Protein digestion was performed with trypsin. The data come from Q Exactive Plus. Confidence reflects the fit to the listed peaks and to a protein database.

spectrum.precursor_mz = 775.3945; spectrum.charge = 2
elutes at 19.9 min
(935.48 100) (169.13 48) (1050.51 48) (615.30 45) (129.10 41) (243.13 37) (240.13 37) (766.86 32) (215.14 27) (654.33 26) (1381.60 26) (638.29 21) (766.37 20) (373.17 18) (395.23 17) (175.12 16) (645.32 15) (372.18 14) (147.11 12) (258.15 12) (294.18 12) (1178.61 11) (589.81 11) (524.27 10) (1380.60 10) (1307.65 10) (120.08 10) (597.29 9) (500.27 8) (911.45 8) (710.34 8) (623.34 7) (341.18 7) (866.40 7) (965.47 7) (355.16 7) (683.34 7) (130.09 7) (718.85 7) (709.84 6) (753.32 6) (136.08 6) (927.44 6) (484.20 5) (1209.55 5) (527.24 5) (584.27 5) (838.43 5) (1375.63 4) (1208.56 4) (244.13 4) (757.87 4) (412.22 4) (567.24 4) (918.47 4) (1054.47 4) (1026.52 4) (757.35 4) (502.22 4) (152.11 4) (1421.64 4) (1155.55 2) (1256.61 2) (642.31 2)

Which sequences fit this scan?
LEEKDPSQVETFK
Match probability: 0.99

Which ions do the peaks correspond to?
935.48 = y8 | 1050.51 = y9 | 615.30 = b5 | 129.10 = y1-H2O | 243.13 = b2 | 240.13 = internal EK-H2O | 215.14 = a2 | 654.33 = y11++ | 373.17 = internal EKD | 395.23 = y3 | 645.32 = y11-H2O++ | 372.18 = b3 | 147.11 = y1 | 258.15 = internal EK | 294.18 = y2 | 1178.61 = y10 | 589.81 = y10++ | 524.27 = y4 | 1307.65 = y11 | 120.08 = F immonium | 597.29 = b5-H2O | 500.27 = b4 | 710.34 = y12-NH3++ | 623.34 = y5 | 341.18 = internal KDP | 355.16 = internal EKD-H2O | 130.09 = y1-NH3 | 718.85 = y12++ | 709.84 = y12-H2O++ | 927.44 = b8 | 838.43 = y7 | 412.22 = internal PSQV | 918.47 = y8-NH3 | 1026.52 = b9 | 502.22 = internal EEKD | 1155.55 = b10 | 1256.61 = b11 | 642.31 = internal PSQVET

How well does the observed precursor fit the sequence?
Calculated m/z 775.3909 implies an error of +4.7 ppm.